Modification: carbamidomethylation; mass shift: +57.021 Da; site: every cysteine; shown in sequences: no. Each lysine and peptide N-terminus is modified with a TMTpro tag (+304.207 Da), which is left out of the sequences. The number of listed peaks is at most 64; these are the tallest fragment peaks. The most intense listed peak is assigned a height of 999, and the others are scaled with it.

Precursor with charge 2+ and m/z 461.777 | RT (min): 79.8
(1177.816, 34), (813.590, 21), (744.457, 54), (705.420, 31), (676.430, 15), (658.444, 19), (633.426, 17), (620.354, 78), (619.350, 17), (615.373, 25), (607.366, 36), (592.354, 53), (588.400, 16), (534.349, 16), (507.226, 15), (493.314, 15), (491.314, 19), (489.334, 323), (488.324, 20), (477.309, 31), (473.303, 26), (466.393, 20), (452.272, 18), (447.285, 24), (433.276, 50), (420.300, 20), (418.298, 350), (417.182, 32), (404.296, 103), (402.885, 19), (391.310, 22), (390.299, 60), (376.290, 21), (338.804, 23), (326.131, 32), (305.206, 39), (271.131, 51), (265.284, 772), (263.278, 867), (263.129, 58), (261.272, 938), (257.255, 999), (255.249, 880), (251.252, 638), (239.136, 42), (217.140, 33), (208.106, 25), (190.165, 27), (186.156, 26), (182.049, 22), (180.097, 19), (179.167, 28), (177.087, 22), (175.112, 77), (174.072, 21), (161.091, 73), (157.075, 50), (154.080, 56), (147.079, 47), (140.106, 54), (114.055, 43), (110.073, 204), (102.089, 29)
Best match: LAVSSAA
Match confidence: highly likely, 90%
PTMs: only the fixed ones
Molecular formula: C34[13C]7H72N8[15N]2O13
Matched intensity: 11%
Backbone bonds with an ion: 4 of 6
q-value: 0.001
Source protein: Protein transport protein SEC23 (Sec23a, G3HGF9)
Location: 759-765
Taxon: Cricetulus griseus
Precursor neutral mass: 921.539 Da
Residues whose order the peaks leave open: none
Peak assignments: 161.091 -> y2 +AA, 418.298 -> b1 +L, 489.334 -> b2 +A, 588.400 -> b3 +V, 744.457 -> b5-H2O, 390.299 -> a1

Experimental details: The sample was sourced from Cricetulus griseus. The digesting enzyme was trypsin. Spectra from timsTOF Pro.